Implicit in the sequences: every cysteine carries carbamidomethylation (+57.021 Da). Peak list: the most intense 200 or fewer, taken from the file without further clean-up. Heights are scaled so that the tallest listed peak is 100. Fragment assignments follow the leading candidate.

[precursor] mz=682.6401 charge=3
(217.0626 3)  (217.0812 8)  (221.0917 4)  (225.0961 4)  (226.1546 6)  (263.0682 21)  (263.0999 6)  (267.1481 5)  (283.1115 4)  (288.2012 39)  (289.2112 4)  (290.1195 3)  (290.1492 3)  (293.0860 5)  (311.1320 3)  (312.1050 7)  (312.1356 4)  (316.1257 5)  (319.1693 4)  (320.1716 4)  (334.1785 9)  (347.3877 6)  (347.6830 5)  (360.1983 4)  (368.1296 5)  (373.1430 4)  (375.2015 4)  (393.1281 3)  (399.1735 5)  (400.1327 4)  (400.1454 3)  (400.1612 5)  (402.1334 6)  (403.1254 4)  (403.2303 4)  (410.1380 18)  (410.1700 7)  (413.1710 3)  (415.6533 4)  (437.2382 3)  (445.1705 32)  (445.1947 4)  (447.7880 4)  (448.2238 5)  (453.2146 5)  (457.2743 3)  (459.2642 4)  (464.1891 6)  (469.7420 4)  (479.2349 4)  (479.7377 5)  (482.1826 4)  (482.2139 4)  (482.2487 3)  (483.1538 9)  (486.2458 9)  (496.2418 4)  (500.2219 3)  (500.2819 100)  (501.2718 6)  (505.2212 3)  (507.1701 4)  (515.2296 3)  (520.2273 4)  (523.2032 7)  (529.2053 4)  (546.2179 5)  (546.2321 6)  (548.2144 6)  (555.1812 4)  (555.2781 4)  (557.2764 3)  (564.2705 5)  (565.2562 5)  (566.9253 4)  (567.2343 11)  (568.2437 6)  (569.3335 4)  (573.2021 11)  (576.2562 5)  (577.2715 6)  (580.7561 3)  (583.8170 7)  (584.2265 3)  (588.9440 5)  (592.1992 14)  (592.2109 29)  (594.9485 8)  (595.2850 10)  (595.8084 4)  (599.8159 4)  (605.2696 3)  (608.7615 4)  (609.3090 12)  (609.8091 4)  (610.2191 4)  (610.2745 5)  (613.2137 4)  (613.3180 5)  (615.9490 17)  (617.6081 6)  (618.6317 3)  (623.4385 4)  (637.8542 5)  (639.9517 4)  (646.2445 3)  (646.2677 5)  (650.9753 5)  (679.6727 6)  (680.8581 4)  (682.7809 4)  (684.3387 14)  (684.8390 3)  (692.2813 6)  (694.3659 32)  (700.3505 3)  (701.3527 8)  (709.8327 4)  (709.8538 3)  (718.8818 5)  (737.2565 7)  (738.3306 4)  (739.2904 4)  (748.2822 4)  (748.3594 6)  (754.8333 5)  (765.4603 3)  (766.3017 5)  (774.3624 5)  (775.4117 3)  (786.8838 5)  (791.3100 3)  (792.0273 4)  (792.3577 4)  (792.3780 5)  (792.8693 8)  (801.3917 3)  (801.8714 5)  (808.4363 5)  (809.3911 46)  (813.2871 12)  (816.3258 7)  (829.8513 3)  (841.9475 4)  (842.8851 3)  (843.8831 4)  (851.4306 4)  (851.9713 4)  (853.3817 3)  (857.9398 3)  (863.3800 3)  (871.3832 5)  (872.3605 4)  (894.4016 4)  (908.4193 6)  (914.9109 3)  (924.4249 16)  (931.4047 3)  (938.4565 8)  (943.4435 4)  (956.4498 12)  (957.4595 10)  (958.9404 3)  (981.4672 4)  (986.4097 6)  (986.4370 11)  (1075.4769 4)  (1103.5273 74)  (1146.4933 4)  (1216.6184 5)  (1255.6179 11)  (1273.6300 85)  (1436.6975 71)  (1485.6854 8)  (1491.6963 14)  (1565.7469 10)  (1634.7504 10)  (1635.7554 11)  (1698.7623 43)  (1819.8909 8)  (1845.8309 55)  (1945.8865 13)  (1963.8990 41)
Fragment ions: internal YG at 221.0917, internal DM[Oxidation] at 263.0682, y2 at 288.2012, y5 2+ at 319.1693, internal YGI at 334.1785, y6 2+ at 347.6830, internal M[Oxidation]YG at 368.1296, y3 at 403.2303, internal FDM[Oxidation] at 410.1380, internal FFD at 410.1700, b4-H2O at 445.1705, internal DM[Oxidation]YG at 483.1538, y4 at 500.2819, b5-CH4SO at 546.2179, y14 3+ at 566.9253, internal FDM[Oxidation]Y at 573.2021, b5-H2O at 592.2109, y10-H2O 2+ at 599.8159, b5 at 610.2191, y15 3+ at 615.9490, y6 at 694.3659, y12-H2O 2+ at 709.8538, b7-CH4SO at 766.3017, y13 2+ at 792.3780, y7 at 809.3911, y15-NH3 2+ at 914.9109, y8-H2O at 938.4565, y8 at 956.4498, y8 13C at 957.4595, y16 2+ at 958.9404, y9 at 1103.5273, y10 at 1216.6184, y11-H2O at 1255.6179, y11 at 1273.6300, y12 at 1436.6975, y13-H2O at 1565.7469, y14 at 1698.7623, y15 at 1845.8309
Suggested sequence: EAFDM[Oxidation]YGIFFDGHPDLR, probability 99%
Modifications: oxidation on M5; Chemical formula: C94H128N22O28S; Monoisotopic mass: 2044.8989 Da; Error: -0.2 ppm; Matched intensity: 51%; Bond coverage: 15 of 16; Order taken from the database: L16-R17

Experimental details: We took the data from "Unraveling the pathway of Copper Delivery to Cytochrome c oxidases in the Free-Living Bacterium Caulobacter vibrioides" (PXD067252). This sample is of Caulobacter vibrioides NA1000 origin. The sample was digested using trypsin. The mass spectrometer used for acquisition was timsTOF Pro.